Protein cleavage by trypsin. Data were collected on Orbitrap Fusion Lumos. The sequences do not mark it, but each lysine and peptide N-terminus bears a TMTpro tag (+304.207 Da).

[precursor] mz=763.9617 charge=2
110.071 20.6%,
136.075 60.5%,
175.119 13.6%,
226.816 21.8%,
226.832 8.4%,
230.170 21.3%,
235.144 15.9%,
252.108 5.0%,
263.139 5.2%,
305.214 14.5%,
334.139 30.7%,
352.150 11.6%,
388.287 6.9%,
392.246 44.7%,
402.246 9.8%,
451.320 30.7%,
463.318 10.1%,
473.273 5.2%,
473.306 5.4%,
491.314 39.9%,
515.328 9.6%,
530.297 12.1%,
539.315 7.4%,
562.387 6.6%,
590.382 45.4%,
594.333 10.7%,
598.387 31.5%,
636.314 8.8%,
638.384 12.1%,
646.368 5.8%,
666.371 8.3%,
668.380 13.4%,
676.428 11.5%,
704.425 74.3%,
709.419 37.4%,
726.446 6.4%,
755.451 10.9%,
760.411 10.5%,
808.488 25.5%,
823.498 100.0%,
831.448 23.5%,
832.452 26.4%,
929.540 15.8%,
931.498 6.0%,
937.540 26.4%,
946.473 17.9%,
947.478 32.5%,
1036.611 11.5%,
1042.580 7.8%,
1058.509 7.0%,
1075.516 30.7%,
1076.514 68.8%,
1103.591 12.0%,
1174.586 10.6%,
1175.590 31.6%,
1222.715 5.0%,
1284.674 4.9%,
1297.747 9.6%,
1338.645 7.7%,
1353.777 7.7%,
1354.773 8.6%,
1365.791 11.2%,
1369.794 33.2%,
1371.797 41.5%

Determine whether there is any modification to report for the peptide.
No modifications to list.

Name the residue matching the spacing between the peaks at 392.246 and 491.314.
A residue mass of 99.068, that of valine (V), matches the observed gap of 99.068.

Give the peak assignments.
451.320: y1
598.387: y2
726.446: y3
823.498: y4
937.540: y5
1036.611: y6
392.246: b1
491.314: b2
590.382: b3
704.425: b4
929.540: b6
709.419: y3-NH3
473.306: b2-H2O
463.318: a2
562.387: a3
676.428: a4
755.451: parent-NH3 2+
305.214: cleaved tag

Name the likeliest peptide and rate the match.
SVVNPQFK (high, 99%)

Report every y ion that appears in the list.
y1, y2, y3, y4, y5 and y6.